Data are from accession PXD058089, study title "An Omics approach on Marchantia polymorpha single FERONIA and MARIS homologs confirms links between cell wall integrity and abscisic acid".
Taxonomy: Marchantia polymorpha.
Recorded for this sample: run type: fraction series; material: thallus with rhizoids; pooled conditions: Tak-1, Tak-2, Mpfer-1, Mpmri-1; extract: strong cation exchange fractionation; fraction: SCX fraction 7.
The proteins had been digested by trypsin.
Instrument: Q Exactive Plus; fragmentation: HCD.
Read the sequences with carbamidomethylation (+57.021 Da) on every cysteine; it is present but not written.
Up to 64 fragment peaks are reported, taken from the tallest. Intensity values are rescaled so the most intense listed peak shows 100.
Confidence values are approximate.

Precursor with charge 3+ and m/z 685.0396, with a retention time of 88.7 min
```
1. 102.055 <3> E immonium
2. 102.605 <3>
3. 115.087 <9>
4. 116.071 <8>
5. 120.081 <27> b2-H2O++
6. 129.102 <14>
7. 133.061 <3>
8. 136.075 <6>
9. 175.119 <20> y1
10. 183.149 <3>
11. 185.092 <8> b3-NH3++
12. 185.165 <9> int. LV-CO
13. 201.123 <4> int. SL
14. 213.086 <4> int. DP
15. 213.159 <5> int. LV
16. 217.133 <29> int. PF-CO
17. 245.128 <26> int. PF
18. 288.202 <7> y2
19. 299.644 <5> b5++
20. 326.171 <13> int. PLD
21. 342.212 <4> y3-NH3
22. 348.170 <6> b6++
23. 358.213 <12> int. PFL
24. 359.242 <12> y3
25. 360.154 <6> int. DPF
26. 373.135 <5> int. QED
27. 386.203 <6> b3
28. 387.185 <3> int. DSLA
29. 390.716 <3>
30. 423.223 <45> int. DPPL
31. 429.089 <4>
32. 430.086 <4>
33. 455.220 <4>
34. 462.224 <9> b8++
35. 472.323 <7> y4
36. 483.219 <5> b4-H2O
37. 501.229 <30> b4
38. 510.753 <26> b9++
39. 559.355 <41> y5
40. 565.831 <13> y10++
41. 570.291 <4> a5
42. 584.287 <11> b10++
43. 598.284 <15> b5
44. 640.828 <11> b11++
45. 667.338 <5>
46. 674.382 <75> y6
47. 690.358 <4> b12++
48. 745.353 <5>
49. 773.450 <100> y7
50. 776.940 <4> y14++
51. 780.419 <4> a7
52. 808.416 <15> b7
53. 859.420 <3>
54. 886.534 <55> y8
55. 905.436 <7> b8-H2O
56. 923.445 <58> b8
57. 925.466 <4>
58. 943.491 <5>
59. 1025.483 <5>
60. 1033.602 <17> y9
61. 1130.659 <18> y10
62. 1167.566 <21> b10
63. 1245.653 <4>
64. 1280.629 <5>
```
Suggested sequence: KQEDPPLDPFLVDSLAIR (99%)
Chemical formula: C93H149N23O29; Calculated monoisotopic mass: 2052.0892 Da; Matched intensity: 89%; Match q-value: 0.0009; Precursor neutral mass: 2052.097 Da; Specificity: one end was not made by the enzyme; Residues the ladder does not order: K1-E3